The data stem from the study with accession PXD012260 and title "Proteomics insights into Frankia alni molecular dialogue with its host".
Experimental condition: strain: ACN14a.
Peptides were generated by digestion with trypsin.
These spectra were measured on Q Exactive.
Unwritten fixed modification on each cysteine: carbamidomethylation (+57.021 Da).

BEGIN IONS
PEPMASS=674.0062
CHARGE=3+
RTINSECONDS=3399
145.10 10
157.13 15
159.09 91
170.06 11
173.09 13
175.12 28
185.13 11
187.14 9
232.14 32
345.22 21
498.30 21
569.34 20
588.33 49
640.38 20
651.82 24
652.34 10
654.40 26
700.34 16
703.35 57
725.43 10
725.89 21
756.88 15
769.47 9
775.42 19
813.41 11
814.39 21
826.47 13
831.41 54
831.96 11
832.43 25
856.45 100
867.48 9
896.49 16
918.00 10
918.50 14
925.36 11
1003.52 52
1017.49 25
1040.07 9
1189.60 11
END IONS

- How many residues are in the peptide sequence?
  It contains 17 residues.

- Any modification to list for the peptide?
  No modification to report.

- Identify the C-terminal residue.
  Arginine, written R.

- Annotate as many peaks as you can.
  y1 +R = 175.12, y2 +G = 232.14, y3 +I = 345.22, y5 +GW = 588.33, y6 +D = 703.35, y7 +Q = 831.41, y8 +W = 1017.49, b4 = 498.30, b5 +A = 569.34, b6 +A = 640.38, b8 +TD = 856.45, b9 +F = 1003.52, b10 +W = 1189.60, y7-NH3 = 814.39, int(AT-CO) = 145.10, int(AT) = 173.09, immonium W = 159.09

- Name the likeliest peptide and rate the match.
  #1 RILDAATDFWQDGWIGR: 0.99

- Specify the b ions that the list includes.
  b4, b5, b6, b8, b9 and b10.

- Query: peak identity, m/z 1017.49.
  m/z 1017.49 represents y8, namely the last 8 residues (WQDGWIGR), charge 1+.